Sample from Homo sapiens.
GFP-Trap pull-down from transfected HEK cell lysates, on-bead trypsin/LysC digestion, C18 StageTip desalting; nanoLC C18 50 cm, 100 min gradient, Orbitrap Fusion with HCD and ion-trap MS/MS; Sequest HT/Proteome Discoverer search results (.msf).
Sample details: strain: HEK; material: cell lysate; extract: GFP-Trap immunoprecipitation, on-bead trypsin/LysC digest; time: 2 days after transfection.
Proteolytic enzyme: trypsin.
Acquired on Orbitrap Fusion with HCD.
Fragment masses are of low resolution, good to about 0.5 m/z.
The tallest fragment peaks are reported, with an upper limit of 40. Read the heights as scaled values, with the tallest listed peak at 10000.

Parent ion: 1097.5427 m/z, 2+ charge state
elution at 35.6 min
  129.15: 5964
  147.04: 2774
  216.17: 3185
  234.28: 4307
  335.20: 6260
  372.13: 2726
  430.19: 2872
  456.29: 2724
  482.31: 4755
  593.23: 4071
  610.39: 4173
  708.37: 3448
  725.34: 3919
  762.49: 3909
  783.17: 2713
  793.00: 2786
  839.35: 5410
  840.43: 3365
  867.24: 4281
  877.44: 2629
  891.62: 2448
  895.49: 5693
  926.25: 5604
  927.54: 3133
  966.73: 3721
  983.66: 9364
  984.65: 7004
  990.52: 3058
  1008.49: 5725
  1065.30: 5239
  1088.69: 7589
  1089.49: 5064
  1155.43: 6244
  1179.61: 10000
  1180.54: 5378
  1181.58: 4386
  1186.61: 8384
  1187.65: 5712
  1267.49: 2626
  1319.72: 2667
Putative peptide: SKEIENGHIFTVNDQFTSK (very strong)
Chemical formula: C96H148N26O33; Calculated mass: 2193.0702 Da; Mass error: +0.3 ppm; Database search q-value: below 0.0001; Source protein: Cullin-3 (CUL3, Q13618); Measured neutral mass: 2193.071 Da
Fragment matches: y10 = 1186.61, prec-H2O^2 = 1088.69, y3 = 335.20, y1-H2O = 129.15, b9 = 1008.49, y10 iso1 = 1187.65, b8 = 895.49, y7 = 839.35, y4 = 482.31, y2 = 234.28, y5 = 610.39, y6 = 725.34, y7 iso1 = 840.43, b2 = 216.17, a4 = 430.19, b14^2 = 793.00, y1 = 147.04, b8-H2O = 877.44